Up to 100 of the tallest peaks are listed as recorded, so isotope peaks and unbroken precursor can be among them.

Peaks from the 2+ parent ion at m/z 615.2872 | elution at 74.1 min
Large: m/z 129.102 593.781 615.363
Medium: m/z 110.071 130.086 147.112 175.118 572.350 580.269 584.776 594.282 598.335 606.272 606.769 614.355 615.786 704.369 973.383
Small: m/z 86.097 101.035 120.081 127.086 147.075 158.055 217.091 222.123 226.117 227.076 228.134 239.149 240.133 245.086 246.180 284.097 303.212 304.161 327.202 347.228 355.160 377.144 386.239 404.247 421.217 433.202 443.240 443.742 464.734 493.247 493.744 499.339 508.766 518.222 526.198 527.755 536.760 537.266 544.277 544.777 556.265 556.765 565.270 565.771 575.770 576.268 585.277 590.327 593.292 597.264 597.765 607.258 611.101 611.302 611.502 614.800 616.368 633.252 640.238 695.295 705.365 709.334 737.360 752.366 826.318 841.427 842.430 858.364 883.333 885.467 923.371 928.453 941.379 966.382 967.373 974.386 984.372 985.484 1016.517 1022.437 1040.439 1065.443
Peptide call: [+43.0058]-GGSGSHNWGTVK (confidence 0.99)
PTMs: carbamylation on the N-terminus
Formula: C51H76N18O18
Calculated mass: 1228.5585 Da
Bond coverage: 11 of 11
From protein: SERPINE1 mRNA-binding protein 1 (SERBP1, Q8NC51)
Location: 217-228
Measured neutral mass: 1228.560 Da
Stretches of unproven order: none
Fragment matches: 147.112 = y1 | 246.180 = y2 | 347.228 = y3 | 404.247 = y4 | 590.327 = y5 | 704.369 = y6 | 841.427 = y7 | 421.217 = y7^2+ | 928.453 = y8 | 464.734 = y8^2+ | 985.484 = y9 | 493.247 = y9^2+ | 536.760 = y10^2+ | 565.270 = y11^2+ | 101.035 = b1 | 158.055 = b2 | 245.086 = b3 | 526.198 = b6 | 640.238 = b7 | 826.318 = b8 | 883.333 = b9 | 129.102 = y1-H2O | 130.086 = y1-NH3 | 386.239 = y4-H2O | 527.755 = y10-H2O^2+ | 556.265 = y11-H2O^2+ | 227.076 = b3-H2O | 284.097 = b4-H2O | 966.382 = b10-H2O | 1065.443 = b11-H2O | 217.091 = a3 | 606.769 = precursor-NH3^2+ | 110.071 = immonium H | 493.744 = y9^2+ isotope | 537.266 = y10^2+ isotope | 556.765 = y11-H2O^2+ isotope | 565.771 = y11^2+ isotope | 705.365 = y6 isotope | 842.430 = y7 isotope

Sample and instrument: The sample derives from Homo sapiens. The sample: material: glioblastoma cell line cells. Fragmentation | HCD.